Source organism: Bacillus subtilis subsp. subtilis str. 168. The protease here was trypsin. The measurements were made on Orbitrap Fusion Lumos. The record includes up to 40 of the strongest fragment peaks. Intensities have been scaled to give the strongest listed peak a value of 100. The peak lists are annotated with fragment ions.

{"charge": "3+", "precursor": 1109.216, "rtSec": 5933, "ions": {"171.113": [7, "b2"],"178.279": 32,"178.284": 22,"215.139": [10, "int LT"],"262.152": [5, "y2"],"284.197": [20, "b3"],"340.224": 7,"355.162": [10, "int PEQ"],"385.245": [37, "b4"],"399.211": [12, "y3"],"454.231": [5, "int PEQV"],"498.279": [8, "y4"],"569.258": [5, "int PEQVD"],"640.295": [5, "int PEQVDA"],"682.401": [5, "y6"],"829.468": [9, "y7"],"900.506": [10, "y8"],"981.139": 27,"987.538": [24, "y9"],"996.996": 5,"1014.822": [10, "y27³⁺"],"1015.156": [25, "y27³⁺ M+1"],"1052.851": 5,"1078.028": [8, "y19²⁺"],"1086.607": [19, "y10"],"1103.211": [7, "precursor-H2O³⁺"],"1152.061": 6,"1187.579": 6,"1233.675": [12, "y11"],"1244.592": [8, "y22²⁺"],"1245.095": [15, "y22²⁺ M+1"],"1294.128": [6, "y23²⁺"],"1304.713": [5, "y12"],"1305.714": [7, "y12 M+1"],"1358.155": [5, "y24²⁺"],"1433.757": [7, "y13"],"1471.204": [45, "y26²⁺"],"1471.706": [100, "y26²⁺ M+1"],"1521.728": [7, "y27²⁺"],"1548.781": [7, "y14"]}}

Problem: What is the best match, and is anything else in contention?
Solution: GLLTPEQVDAFYSDLQDEAFVSAFALVHSR (very high)